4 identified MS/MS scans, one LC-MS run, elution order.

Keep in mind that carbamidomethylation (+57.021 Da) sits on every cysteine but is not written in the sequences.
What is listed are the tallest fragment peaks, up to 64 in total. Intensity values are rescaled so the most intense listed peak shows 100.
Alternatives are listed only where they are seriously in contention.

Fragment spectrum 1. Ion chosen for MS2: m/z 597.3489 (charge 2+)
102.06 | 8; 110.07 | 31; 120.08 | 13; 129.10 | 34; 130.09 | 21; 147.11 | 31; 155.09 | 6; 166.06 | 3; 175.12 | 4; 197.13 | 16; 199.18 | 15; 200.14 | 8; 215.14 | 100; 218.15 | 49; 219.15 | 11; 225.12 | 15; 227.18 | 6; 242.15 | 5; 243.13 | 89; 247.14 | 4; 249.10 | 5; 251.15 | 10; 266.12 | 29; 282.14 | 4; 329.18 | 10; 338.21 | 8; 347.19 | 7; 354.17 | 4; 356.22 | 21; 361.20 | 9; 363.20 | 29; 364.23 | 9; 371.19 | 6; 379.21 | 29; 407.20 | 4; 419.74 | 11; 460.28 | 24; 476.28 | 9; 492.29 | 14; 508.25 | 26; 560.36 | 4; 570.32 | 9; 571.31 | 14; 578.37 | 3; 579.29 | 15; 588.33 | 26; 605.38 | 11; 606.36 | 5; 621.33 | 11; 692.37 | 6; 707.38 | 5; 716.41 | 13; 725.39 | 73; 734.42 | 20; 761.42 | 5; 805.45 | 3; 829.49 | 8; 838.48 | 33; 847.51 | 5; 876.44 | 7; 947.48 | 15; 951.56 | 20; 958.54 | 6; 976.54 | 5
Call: ELLIHQLEAK
Match probability: 0.99
Calculated monoisotopic mass: 1192.6816 Da | Protein: Obscurin (OBSCN, Q5VST9) | Protein positions: 4125-4134
Peak labels: 147.11 -> y1 | 218.15 -> y2 | 347.19 -> y3 | 460.28 -> y4 | 588.33 -> y5 | 725.39 -> y6 | 363.20 -> y6++ | 838.48 -> y7 | 419.74 -> y7++ | 951.56 -> y8 | 476.28 -> y8++ | 243.13 -> b2 | 356.22 -> b3 | 606.36 -> b5 | 734.42 -> b6 | 847.51 -> b7 | 976.54 -> b8 | 129.10 -> y1-H2O | 130.09 -> y1-NH3 | 200.14 -> y2-H2O | 329.18 -> y3-H2O | 570.32 -> y5-H2O | 571.31 -> y5-NH3 | 707.38 -> y6-H2O | 225.12 -> b2-H2O | 338.21 -> b3-H2O | 716.41 -> b6-H2O | 829.49 -> b7-H2O | 958.54 -> b8-H2O | 102.06 -> a1 | 215.14 -> a2 | 578.37 -> a5 | 199.18 -> int. LL-CO | 227.18 -> int. LL | 242.15 -> int. QL | 251.15 -> int. IH | 266.12 -> int. HQ | 364.23 -> int. LIH | 371.19 -> int. QLE | 379.21 -> int. IHQ | 492.29 -> int. LIHQ | 508.25 -> int. HQLE | 110.07 -> immonium H

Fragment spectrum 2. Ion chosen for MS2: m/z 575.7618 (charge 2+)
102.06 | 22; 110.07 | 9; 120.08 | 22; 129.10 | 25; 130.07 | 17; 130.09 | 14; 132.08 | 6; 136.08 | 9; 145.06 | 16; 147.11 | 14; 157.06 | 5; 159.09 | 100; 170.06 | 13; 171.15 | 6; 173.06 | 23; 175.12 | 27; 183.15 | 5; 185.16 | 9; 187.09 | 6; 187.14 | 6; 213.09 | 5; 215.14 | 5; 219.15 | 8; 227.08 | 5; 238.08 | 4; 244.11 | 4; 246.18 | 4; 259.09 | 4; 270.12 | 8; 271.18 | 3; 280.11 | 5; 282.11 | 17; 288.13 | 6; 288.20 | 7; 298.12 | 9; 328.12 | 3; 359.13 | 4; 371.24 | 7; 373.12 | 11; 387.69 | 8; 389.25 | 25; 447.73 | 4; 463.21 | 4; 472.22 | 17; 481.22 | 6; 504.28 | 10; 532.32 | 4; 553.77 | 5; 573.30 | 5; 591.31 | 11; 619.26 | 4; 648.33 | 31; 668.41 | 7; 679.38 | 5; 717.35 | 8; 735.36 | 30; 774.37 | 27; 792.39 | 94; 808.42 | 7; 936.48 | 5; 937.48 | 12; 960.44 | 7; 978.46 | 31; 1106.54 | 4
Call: (carb)-EWGSGSDTLR
Match probability: 0.99
Calculated monoisotopic mass: 1149.5051 Da | Protein: Sarcoplasmic/endoplasmic reticulum calcium ATPase 2 (ATP2A2, P16615) | Protein positions: 550-559
Peak labels: 175.12 -> y1 | 288.20 -> y2 | 389.25 -> y3 | 504.28 -> y4 | 591.31 -> y5 | 648.33 -> y6 | 735.36 -> y7 | 792.39 -> y8 | 978.46 -> y9 | 173.06 -> b1 | 359.13 -> b2 | 271.18 -> y2-NH3 | 371.24 -> y3-H2O | 573.30 -> y5-H2O | 717.35 -> y7-H2O | 774.37 -> y8-H2O | 387.69 -> y8-H2O++ | 481.22 -> y9-NH3++ | 145.06 -> a1 | 187.14 -> int. TL-CO | 215.14 -> int. TL | 244.11 -> int. WG | 102.06 -> immonium E | 159.09 -> immonium W

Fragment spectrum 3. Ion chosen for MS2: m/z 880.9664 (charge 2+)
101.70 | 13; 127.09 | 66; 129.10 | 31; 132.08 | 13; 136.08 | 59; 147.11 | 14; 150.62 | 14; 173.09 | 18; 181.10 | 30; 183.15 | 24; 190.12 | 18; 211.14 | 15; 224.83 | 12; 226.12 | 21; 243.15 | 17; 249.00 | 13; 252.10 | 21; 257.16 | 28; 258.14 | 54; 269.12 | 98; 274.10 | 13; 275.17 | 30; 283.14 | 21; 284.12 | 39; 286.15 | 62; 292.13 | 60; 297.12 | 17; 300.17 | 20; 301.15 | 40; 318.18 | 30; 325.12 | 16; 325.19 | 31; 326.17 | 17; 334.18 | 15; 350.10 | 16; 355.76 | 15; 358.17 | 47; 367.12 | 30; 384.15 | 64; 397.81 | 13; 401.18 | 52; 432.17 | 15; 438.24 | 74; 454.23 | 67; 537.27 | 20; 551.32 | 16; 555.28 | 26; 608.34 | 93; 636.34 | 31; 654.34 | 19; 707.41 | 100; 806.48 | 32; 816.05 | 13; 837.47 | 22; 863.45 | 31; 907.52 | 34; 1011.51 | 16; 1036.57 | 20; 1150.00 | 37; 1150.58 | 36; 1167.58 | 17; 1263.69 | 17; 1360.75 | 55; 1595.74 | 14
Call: (carb)-NKDPLNETVVGLYQK
Match probability: 0.98
Calculated monoisotopic mass: 1759.9105 Da
Peak labels: 147.11 -> y1 | 275.17 -> y2 | 438.24 -> y3 | 551.32 -> y4 | 608.34 -> y5 | 707.41 -> y6 | 806.48 -> y7 | 907.52 -> y8 | 1036.57 -> y9 | 1263.69 -> y11 | 1360.75 -> y12 | 286.15 -> b2 | 401.18 -> b3 | 129.10 -> y1-H2O | 257.16 -> y2-H2O | 258.14 -> y2-NH3 | 269.12 -> b2-NH3 | 384.15 -> b3-NH3 | 183.15 -> int. PL-CO | 211.14 -> int. PL | 292.13 -> int. YQ | 325.19 -> int. PLN | 326.17 -> int. DPL | 334.18 -> int. GLY | 454.23 -> int. PLNE | 555.28 -> int. PLNET | 654.34 -> int. PLNETV | 136.08 -> immonium Y

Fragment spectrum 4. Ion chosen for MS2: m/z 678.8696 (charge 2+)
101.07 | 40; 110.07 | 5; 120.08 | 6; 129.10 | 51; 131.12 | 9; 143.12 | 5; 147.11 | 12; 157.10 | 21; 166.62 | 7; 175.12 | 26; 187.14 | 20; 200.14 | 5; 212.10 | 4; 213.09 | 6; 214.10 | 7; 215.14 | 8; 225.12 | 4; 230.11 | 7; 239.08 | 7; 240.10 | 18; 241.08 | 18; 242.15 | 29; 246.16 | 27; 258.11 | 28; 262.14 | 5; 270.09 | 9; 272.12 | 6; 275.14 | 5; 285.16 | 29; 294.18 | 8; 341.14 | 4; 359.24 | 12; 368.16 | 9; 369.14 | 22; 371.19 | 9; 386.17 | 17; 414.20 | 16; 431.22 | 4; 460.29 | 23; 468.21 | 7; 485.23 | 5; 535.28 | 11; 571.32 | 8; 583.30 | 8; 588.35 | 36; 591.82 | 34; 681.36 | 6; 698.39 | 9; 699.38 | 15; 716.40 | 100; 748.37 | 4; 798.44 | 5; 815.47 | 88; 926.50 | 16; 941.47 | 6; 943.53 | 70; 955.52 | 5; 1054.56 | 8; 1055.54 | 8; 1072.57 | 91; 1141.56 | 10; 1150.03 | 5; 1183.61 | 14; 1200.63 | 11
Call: (carb)-IQEQVQQTLAR
Match probability: 0.99
Calculated monoisotopic mass: 1355.7157 Da | Protein: Plakophilin-2 (PKP2, Q99959) | Protein positions: 56-66
Peak labels: 175.12 -> y1 | 246.16 -> y2 | 359.24 -> y3 | 460.29 -> y4 | 588.35 -> y5 | 716.40 -> y6 | 815.47 -> y7 | 943.53 -> y8 | 1072.57 -> y9 | 1200.63 -> y10 | 157.10 -> b1 | 285.16 -> b2 | 414.20 -> b3 | 571.32 -> y5-NH3 | 698.39 -> y6-H2O | 699.38 -> y6-NH3 | 798.44 -> y7-NH3 | 926.50 -> y8-NH3 | 1054.56 -> y9-H2O | 1055.54 -> y9-NH3 | 1183.61 -> y10-NH3 | 591.82 -> y10-H2O++ | 129.10 -> a1 | 187.14 -> int. TL-CO | 212.10 -> int. QT-H2O | 215.14 -> int. TL | 230.11 -> int. QT | 240.10 -> int. QE-H2O | 258.11 -> int. QE | 368.16 -> int. QEQ-H2O | 386.17 -> int. QEQ | 485.23 -> int. QEQV | 101.07 -> immonium Q

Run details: The sample under study is from Homo sapiens. Conditions of this sample: clinical group: histologically normal; time: adult; material: heart; extract: basic reversed-phase peptide fractionation; method: basic reversed-phase fractionation, LTQ Orbitrap Velos; fraction: 07. Protease for the digest: trypsin. Fragmentation = HCD.